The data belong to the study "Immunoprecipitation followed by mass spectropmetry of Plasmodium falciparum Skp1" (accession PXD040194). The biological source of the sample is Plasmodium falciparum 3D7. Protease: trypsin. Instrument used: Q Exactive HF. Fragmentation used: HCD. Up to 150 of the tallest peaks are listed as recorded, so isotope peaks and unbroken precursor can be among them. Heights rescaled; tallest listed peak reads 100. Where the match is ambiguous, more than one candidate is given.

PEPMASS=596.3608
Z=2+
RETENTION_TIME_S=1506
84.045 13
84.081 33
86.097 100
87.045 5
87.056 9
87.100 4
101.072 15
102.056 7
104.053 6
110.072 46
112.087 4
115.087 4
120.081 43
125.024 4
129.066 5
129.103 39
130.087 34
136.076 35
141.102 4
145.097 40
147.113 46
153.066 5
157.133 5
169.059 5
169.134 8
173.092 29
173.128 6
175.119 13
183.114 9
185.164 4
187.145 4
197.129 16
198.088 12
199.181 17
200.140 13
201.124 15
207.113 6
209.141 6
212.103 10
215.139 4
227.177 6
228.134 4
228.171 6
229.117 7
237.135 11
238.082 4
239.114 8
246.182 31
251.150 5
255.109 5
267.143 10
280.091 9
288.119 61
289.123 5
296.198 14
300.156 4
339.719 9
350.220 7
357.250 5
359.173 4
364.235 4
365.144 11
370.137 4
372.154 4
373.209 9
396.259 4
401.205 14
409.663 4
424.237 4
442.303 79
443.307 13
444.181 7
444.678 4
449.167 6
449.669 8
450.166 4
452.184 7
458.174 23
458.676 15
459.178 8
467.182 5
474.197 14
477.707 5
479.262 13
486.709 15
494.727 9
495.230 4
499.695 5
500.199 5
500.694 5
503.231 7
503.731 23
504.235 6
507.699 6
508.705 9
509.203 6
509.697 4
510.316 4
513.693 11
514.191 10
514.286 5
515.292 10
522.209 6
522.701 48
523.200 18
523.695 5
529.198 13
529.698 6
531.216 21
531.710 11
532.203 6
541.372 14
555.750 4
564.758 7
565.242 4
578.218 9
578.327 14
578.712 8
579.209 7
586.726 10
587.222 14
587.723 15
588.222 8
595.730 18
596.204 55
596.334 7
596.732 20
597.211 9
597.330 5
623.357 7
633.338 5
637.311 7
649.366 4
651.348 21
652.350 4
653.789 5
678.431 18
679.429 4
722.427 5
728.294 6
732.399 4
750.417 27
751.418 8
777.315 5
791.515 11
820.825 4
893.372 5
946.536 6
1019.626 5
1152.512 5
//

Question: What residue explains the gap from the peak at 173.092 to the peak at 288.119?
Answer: The difference is 115.027, which corresponds to aspartate (D), residue mass 115.027.

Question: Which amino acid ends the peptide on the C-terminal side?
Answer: Lysine, written K.

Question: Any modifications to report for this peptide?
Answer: No reportable modification.

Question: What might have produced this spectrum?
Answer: TADLLHVPVVK
Confidence: 0.99

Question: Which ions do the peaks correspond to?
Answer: 147.113 [y1] | 246.182 [y2] | 442.303 [y4] | 541.372 [y5] | 678.431 [y6] | 339.719 [y6^2] | 791.515 [y7] | 396.259 [y7^2] | 1019.626 [y9] | 510.316 [y9^2] | 173.092 [b2] | 288.119 [b3] | 401.205 [b4] | 514.286 [b5] | 651.348 [b6] | 750.417 [b7] | 424.237 [b8^2] | 946.536 [b9] | 129.103 [y1-H2O] | 130.087 [y1-NH3] | 228.171 [y2-H2O] | 633.338 [b6-H2O] | 732.399 [b7-H2O] | 145.097 [a2] | 373.209 [a4] | 169.134 [int VP-CO] | 197.129 [int VP] | 199.181 [int LL-CO] | 201.124 [int DL-CO] | 209.141 [int HV-CO] | 227.177 [int LL] | 229.117 [int DL] | 237.135 [int HV] | 251.150 [int LH] | 296.198 [int VPV] | 300.156 [int ADL] | 350.220 [int LHV] | 364.235 [int LLH] | 479.262 [int DLLH] | 84.081 [imm K-NH3] | 86.097 [imm L/I] | 110.072 [imm H] | 87.100 [imm L/I 13C] | 289.123 [b3 13C] | 443.307 [y4 13C] | 652.350 [b6 13C] | 679.429 [y6 13C] | 751.418 [b7 13C]

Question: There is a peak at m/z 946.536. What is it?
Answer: The ion at m/z 946.536 is b9, corresponding to the first 9 residues (TADLLHVPV), charge 1+.

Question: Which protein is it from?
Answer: Phosphoglycerate mutase (PF3D7_1120100, Q8IIG6), residues 73 to 83.

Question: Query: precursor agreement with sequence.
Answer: The mass error is +4.0 ppm, as the calculated m/z is 596.3584.

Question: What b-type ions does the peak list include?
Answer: b2, b3, b4, b5, b6, b7, b8 and b9.